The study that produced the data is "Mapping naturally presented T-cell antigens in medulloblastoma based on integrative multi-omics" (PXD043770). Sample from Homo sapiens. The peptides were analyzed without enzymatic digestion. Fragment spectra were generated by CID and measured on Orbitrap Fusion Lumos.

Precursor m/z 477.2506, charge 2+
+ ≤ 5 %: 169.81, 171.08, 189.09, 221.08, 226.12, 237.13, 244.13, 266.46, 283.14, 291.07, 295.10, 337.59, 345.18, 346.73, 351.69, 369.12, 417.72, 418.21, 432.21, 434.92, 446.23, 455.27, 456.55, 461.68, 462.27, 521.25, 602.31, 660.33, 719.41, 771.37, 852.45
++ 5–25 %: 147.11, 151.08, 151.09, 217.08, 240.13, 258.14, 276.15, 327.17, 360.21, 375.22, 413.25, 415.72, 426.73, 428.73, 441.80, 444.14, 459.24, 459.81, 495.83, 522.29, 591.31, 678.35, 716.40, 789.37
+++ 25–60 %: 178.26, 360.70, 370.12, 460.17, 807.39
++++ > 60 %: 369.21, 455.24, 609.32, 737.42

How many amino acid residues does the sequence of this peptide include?
A total of 8 residues.

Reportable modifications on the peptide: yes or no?
No modification to report.

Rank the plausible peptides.
TDKSFVEK 0.99

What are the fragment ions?
| m/z | ion |
|---|---|
| 609.32 | y5 |
| 369.21 | y6(2+) |
| 737.42 | y6 |
| 360.70 | y6-NH3(2+) |
| 807.39 | b7 |
| 522.29 | y4 |
| 426.73 | y7(2+) |
| 258.14 | y2-H2O |
| 591.31 | y5-H2O |
| 678.35 | b6 |
| 360.21 | y6-H2O(2+) |
| 217.08 | b2 |
| 375.22 | y3 |
| 789.37 | b7-H2O |
| 327.17 | b3-H2O |
| 147.11 | y1 |
| 276.15 | y2 |
| 719.41 | y6-H2O |
| 660.33 | b6-H2O |
| 462.27 | int KSFV |
| 418.21 | y7-NH3(2+) |
| 189.09 | a2 |
| 852.45 | y7 |
| 345.18 | b3 |
| 432.21 | b4 |
| 417.72 | y7-H2O(2+) |
| 244.13 | int DK |

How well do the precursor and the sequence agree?
theoretical_mz=477.2506; error=+0.1 ppm.

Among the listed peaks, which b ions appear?
b2, b3, b4, b6 and b7.

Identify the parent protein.
Myosin-11 (MYH11, P35749), residues 545 to 552; number of other genes with the same peptide: 2.